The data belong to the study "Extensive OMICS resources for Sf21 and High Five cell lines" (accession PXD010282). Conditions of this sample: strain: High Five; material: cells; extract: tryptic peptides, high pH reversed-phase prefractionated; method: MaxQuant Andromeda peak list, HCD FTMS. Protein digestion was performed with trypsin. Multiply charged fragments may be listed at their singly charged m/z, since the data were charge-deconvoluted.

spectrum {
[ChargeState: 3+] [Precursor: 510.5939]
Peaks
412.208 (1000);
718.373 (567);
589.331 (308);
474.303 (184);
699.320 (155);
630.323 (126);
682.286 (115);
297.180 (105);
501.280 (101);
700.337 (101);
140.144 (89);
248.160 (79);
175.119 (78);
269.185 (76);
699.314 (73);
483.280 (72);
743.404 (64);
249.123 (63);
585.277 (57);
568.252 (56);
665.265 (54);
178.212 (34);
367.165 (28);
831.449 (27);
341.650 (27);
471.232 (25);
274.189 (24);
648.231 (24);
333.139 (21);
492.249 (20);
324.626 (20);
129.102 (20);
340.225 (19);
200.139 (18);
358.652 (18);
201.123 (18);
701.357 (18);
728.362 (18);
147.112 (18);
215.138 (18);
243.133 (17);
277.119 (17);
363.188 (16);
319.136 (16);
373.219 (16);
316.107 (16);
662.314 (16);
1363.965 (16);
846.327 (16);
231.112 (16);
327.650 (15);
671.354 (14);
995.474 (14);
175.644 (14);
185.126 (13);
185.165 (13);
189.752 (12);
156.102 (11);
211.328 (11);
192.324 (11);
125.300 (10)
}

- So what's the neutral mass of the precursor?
  Taking the proton mass 1.00728 off the m/z and then multiplying by 3 gives 1528.760 Da.

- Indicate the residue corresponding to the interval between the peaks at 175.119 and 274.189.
  The spacing of 99.070 matches valine (V), whose residue mass is 99.068.

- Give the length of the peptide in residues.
  The peptide has 13 residues.

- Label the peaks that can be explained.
  * 175.119 = y1+ +R
* 274.189 = y2+ +V
* 474.303 = y4+ +SL
* 589.331 = y5+ +D
* 718.373 = y6+ +E
* 831.449 = y7+ +I
* 471.232 = b4+
* 585.277 = b5+ +N
* 699.320 = b6+ +N
* 568.252 = b5-NH3+
* 682.286 = b6-NH3+
* 341.650 = b6-NH3++

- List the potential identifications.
  #1 KNNNNNIEDSLVR [confident]

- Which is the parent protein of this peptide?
  Cullin-5 (SFRICE_001665, A0A2H1VHL8, Spodoptera frugiperda), residues 135 to 147; it is shared, with other genes numbering 2.

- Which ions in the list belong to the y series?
  y1, y2, y4, y5, y6 and y7.

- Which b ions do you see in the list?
  b4, b5 and b6.

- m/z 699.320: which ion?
  What appears at m/z 699.320 is b6+, namely the first 6 residues (KNNNNN), charge 1+.